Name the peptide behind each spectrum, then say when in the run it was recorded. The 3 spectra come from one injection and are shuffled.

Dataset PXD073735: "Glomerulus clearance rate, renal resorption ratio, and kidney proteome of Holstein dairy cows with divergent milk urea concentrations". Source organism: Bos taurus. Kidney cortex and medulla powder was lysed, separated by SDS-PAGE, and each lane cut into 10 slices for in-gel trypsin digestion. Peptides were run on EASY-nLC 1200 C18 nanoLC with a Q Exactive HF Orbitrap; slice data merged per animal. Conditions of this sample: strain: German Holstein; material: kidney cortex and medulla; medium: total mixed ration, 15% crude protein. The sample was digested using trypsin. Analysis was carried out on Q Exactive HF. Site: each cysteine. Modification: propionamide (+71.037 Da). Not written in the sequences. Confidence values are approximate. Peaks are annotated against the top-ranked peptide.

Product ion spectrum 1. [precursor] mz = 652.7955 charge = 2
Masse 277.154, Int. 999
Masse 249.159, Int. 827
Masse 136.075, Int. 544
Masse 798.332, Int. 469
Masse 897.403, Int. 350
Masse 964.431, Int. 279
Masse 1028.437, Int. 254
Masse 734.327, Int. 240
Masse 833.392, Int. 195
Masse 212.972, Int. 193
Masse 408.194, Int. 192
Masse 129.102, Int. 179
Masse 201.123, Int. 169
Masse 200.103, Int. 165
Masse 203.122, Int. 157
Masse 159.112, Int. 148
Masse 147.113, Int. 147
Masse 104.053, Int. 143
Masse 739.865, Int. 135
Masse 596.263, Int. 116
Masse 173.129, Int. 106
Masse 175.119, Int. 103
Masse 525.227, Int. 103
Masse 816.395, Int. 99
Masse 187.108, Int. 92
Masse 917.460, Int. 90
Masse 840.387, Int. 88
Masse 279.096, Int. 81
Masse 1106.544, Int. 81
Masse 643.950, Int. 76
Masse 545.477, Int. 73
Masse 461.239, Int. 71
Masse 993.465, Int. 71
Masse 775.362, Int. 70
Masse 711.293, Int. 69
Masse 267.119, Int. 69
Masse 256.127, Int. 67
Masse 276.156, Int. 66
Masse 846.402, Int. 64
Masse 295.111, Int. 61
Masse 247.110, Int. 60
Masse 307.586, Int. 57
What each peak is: 104.05 (imm(M)) | 129.10 (y1-H2O) | 136.08 (imm(Y)) | 147.11 (y1) | 159.11 (int. VS-CO) | 187.11 (int. VS) | 249.16 (a2) | 277.15 (b2) | 295.11 (int. YM) | 408.19 (b3) | 525.23 (y5) | 596.26 (y6) | 711.29 (y7) | 734.33 (y8-CH4SO) | 798.33 (y8) | 897.40 (y9) | 1028.44 (y10)
Peptide: LYMVSDASGSM(ox)K
Match confidence: near certain, 99%
Not ruled out: none in contention
Eluted at 34.2 min

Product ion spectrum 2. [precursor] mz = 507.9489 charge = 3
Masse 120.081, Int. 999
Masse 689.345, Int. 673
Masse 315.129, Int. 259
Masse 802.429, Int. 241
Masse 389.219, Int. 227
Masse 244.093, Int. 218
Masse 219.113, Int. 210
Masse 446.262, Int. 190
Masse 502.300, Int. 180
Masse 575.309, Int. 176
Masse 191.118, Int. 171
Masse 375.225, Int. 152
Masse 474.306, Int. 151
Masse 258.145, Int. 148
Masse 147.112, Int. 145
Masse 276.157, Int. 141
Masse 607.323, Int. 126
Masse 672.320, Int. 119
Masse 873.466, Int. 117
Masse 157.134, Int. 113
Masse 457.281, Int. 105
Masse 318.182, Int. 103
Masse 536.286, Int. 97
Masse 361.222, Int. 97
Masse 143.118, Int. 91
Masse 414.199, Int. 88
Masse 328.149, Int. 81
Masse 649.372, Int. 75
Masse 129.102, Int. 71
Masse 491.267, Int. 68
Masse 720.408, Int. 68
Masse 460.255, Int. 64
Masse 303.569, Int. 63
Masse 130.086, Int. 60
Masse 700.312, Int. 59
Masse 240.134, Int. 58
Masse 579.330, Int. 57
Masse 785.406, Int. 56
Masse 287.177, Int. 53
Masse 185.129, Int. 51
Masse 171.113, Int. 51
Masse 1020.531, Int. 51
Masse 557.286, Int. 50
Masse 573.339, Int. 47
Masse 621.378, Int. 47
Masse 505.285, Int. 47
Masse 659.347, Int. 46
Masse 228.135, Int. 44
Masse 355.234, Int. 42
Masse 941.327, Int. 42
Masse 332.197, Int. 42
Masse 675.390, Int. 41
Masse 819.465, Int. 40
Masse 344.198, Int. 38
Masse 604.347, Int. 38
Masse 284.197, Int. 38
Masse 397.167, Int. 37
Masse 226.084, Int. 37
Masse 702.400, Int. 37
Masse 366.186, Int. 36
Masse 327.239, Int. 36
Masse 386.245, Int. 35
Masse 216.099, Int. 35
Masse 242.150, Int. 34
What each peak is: 120.08 (imm(F)) | 129.10 (y1-H2O) | 130.09 (y1-NH3) | 143.12 (int. LG-CO) | 147.11 (y1) | 157.13 (int. AL-CO) | 171.11 (int. LG) | 185.13 (int. AL) | 191.12 (a2) | 216.10 (int. NE-CO) | 219.11 (b2) | 226.08 (int. NE-H2O) | 228.14 (int. IN) | 242.15 (int. ALG) | 244.09 (int. NE) | 258.15 (y2-H2O) | 276.16 (y2) | 284.20 (int. LGI) | 315.13 (int. NEA) | 318.18 (int. GIF) | 332.20 (b3) | 355.23 (int. ALGI) | 361.22 (a4) | 375.23 (y3) | 389.22 (b4) | 414.20 (int. NEAV) | 446.26 (y4) | 474.31 (a5) | 502.30 (b5) | 557.29 (y5-H2O) | 575.31 (y5) | 621.38 (a6) | 649.37 (b6) | 672.32 (y6-NH3) | 689.35 (y6) | 702.40 (b7-H2O) | 720.41 (b7) | 785.41 (y7-NH3) | 802.43 (y7) | 873.47 (y8) | 1020.53 (y9)
Peptide: FALGIFAINEAVEK
Match confidence: near certain, 99%
Not ruled out: none in contention
Eluted at 78.5 min

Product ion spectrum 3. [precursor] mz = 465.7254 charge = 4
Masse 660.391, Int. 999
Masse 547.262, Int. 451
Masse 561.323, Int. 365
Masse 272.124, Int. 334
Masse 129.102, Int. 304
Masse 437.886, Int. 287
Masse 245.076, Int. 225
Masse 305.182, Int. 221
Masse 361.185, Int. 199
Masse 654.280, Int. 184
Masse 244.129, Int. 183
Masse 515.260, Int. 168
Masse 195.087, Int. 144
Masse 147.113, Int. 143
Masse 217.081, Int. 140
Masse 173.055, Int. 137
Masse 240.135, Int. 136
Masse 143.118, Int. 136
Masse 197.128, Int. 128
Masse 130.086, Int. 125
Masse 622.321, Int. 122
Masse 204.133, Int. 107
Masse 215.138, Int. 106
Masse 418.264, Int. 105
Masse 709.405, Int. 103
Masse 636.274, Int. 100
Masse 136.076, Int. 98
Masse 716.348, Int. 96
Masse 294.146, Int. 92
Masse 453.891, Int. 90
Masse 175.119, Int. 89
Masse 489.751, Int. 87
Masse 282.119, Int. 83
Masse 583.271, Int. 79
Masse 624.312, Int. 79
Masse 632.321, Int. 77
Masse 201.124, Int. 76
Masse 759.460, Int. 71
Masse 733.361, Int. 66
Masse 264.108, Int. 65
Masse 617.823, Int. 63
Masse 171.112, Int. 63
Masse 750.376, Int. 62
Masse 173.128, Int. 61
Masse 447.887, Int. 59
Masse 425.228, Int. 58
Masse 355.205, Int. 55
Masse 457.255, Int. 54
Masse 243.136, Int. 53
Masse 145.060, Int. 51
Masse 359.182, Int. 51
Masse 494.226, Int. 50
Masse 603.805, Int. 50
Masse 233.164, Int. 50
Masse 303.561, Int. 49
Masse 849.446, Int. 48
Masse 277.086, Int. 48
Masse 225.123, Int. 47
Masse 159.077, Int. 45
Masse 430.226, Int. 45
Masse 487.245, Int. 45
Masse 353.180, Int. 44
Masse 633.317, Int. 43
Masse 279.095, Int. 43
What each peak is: 129.10 (y1-H2O) | 130.09 (y1-NH3) | 147.11 (y1) | 195.09 (b2) | 264.11 (b3-H2O) | 282.12 (b3) | 294.15 (y2) | 425.23 (y7++) | 430.23 (y4-CH4SO) | 489.75 (y8++) | 494.23 (y4) | 515.26 (y9-CH4SO++) | 547.26 (y9++) | 603.81 (y10++) | 622.32 (y5) | 632.32 (y11++) | 636.27 (b7-H2O) | 654.28 (b7) | 733.36 (y6-NH3) | 750.38 (y6) | 849.45 (y7)
Peptide: GHSLSDGLDEVQKAEM(ox)K
Match confidence: near certain, 99%
Not ruled out: none in contention
Eluted at 37.5 min